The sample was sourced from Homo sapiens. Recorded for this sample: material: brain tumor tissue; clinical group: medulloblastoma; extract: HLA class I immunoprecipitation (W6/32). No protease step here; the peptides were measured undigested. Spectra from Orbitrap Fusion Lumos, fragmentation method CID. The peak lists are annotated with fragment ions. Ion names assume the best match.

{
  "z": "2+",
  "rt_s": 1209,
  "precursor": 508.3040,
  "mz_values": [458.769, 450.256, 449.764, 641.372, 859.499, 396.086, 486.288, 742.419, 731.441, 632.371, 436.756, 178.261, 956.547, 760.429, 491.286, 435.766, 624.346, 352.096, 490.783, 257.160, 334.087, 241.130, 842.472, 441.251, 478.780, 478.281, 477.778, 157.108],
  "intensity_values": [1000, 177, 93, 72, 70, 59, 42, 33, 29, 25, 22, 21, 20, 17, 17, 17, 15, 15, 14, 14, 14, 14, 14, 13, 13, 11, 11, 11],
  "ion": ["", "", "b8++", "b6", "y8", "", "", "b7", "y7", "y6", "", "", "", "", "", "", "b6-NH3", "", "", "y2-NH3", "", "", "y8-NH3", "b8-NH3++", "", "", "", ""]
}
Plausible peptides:
1. RQVTGVTRV, 99%
Modifications: none; Calculated monoisotopic mass: 1014.5934 Da; Explained intensity: 20%; Protein: Nascent polypeptide-associated complex subunit alpha (NACA, Q13765); Residues: 86-94; Taxon: Homo sapiens; Observed mass: 1014.593 Da; Order taken from the database: T4-V6